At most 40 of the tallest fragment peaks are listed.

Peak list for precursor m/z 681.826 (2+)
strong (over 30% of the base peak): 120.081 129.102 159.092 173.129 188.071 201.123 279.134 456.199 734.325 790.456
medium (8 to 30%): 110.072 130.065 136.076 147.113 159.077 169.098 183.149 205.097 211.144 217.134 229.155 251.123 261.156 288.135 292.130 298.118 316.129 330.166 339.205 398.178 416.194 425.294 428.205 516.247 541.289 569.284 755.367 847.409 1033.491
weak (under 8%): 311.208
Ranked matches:
- SLEWIGNFHPY 0.99
Calculated monoisotopic mass: 1361.6404 Da | Backbone bonds with an ion: 6 of 10 | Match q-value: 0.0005 | Cleavage: one end was not made by the enzyme | Order taken from the database: S1-L2, G6-F8, P10-Y11
Peak assignments:
- 110.072: imm(H)
- 120.081: imm(F)
- 136.076: imm(Y)
- 159.092: imm(W)
- 173.129: a2
- 201.123: b2
- 279.134: y2
- 288.135: EW-CO internal
- 298.118: EW-H2O internal
- 316.129: EW internal
- 330.166: b3
- 416.194: y3
- 456.199: GNFH internal
- 516.247: b4
- 734.325: y6
- 847.409: y7
- 1033.491: y8

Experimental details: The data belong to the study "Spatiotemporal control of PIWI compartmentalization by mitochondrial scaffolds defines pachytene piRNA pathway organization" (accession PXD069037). The material is from Mus musculus. The study asks how the mitochondrial scaffold protein ASZ1 organises pachytene piRNA biogenesis. ASZ1 was immunoprecipitated from adult wild-type mouse testes, with rabbit IgG as the control, and co-purifying proteins were identified by mass spectrometry. Recorded for this sample: material: testis; genotype: wild type; time: adult; extract: immunoprecipitate. Digested with trypsin. The instrument used was Q Exactive. Fragment peaks have been charge-reduced to 1+ wherever their charge could be determined.